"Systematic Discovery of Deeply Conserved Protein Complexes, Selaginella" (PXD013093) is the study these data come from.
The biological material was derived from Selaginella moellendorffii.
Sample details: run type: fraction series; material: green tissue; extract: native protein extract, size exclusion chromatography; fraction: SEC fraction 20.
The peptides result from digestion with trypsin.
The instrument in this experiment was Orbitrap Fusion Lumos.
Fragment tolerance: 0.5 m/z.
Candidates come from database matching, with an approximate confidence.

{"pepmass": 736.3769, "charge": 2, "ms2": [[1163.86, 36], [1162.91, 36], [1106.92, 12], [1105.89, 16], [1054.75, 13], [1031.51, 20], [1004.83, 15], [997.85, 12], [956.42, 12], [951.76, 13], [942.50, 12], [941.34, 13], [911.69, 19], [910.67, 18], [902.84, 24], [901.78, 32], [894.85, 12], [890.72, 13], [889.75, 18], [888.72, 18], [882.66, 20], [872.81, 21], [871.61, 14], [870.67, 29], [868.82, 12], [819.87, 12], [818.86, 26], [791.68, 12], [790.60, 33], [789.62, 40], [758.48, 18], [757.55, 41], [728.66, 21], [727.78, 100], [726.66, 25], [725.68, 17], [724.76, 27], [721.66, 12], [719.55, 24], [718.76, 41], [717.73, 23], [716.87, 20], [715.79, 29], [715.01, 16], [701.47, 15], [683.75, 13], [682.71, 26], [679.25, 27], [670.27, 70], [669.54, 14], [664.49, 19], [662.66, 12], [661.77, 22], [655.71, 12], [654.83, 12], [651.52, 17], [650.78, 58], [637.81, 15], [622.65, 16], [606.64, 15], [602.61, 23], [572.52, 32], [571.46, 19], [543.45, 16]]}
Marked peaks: y6+ = 602.61 | y7+ = 715.79 | y8+ = 901.78 | y10+ = 1105.89 | y11+ = 1162.91 | y12++ = 650.78 | y13++ = 679.25 | b6+ = 571.46 | b7+ = 757.55 | b8+ = 870.67 | b10+ = 1054.75 | a6+ = 543.45 | precursor-H2O++ = 727.78 | b7+ iso1 = 758.48 | b8+ iso1 = 871.61 | y8+ iso1 = 902.84 | y10+ iso1 = 1106.92
Hits:
#1 DGHGGFWIALVSGR [99%]
Precursor mass error: +1.7 ppm
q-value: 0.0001
Protein's organism: Selaginella moellendorffii
Observed mass: 1470.739 Da
Residues the ladder does not order: G5-F6, A9-L10, V11-R14